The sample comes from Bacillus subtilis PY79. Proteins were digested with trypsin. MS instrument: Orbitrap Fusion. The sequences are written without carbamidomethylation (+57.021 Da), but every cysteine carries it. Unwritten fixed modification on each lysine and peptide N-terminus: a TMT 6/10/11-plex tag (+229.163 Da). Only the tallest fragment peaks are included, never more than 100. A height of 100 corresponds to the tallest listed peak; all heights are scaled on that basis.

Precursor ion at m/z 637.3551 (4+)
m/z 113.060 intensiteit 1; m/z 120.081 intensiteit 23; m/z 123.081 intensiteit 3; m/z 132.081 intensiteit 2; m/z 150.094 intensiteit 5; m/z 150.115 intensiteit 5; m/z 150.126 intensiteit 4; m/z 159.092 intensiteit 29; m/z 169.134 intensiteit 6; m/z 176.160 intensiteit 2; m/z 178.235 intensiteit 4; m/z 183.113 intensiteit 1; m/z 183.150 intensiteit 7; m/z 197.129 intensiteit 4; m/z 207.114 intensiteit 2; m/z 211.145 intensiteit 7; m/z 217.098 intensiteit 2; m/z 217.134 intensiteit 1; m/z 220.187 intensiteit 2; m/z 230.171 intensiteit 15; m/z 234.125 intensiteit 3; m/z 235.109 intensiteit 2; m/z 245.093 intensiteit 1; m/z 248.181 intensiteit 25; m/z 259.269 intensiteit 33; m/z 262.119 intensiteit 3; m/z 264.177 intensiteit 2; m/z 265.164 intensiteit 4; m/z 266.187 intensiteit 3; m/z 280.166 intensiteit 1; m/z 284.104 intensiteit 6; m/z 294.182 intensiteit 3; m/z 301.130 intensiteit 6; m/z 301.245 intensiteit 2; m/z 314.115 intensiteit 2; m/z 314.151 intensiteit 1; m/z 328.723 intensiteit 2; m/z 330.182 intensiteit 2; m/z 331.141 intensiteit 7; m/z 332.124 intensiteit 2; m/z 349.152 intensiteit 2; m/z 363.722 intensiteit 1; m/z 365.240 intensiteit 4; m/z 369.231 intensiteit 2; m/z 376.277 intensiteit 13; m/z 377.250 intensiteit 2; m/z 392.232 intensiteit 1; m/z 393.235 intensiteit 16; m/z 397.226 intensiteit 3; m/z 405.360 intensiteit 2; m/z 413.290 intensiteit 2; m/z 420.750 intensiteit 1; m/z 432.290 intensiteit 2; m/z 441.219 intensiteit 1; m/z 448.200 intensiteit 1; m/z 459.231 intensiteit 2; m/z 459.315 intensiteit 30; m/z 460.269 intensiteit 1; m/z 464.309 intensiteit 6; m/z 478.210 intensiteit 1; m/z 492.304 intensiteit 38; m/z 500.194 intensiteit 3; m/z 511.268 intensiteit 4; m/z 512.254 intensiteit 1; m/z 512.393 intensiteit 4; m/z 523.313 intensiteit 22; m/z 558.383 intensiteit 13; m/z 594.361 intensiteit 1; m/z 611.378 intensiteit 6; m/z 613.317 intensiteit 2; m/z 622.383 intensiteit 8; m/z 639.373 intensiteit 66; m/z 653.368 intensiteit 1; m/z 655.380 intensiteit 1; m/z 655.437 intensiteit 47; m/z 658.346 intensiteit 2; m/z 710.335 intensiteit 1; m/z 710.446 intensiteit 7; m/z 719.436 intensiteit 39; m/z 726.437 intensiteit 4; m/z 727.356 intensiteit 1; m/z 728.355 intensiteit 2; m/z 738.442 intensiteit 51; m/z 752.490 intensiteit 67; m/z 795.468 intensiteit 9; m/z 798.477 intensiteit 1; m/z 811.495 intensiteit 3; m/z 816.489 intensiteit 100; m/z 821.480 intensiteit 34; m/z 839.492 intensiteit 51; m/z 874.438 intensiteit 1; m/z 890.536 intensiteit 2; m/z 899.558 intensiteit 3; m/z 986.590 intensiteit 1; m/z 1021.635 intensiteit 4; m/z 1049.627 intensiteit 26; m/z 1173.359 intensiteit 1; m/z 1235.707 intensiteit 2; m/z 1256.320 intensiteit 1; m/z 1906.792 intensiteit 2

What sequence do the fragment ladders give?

The precursor at m/z 637.3551, charge 4+, has a neutral mass of 2545.391 Da.

Reading from the C-terminal end, the y series starts at water plus a proton (19.018):
y1 376.277: +357.259 = K(+229.16)
y2 523.313: +147.036 = M(+15.99)
y3 622.383: +99.070 = V
y4 719.436: +97.053 = P
y5 816.489: +97.053 = P
Subtracting the last y ion from MH+: 1729.91 = residues not identified by this step

b series, N-terminal residue first, counted from a proton (1.007):
b1 393.235: +392.228 = Y with the terminal +229.16
b2 492.304: +99.069 = V
b3 639.373: +147.069 = F
b4 738.442: +99.069 = V
b5 839.492: +101.050 = T
b7 1049.627: +210.135 = possibly L/I + P
b8 1235.707: +186.080 = W

Across the two ladders, b 1235.707 to the complement of y 816.489: 495.21 = residues not identified by this step

Together the steps give YVFVT[gap 210.135]W[gap 495.21]PPVM[+15.9949]K, with each open stretch written as its mass.

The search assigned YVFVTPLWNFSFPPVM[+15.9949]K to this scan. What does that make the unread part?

210.135 = PL (calculated 210.137)
495.21 = NFSF (calculated 495.212)
Its calculated mass is 2545.385 Da, and the precursor gives 2545.391.

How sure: 99%
Ions assigned: 816.489 (y5), 752.490 (y5-CH4SO), 639.373 (b3), 839.492 (b5), 738.442 (b4), 655.437 (y4-CH4SO), 719.436 (y4), 492.304 (b2), 821.480 (b5-H2O), 459.315 (y2-CH4SO), 159.092 (immonium W), 1049.627 (b7), 120.081 (immonium F), 523.313 (y2), 393.235 (b1), 230.171 (tag ion), 376.277 (y1), 558.383 (y3-CH4SO), 622.383 (y3), 183.150 (internal-PL-CO), 710.446 (a4), 211.145 (internal-PL), 331.141 (internal-NFS-H2O), 169.134 (internal-PV-CO), 611.378 (a3), 301.130 (internal-WN), 464.309 (a2), 1021.635 (a7), 197.129 (internal-PV), 365.240 (a1), 511.268 (internal-PLWN), 262.119 (internal-NF), 234.125 (internal-NF-CO), 397.226 (internal-PLW), 294.182 (internal-PPV), 811.495 (a5), 899.558 (y6-CH4SO), 1235.707 (b8), 235.109 (internal-FS), 207.114 (internal-FS-CO), 217.098 (internal-FS-H2O), 349.152 (internal-NFS), 986.590 (y7-CH4SO), 441.219 (internal-PPVM[+15.9949]), 448.200 (internal-WNF)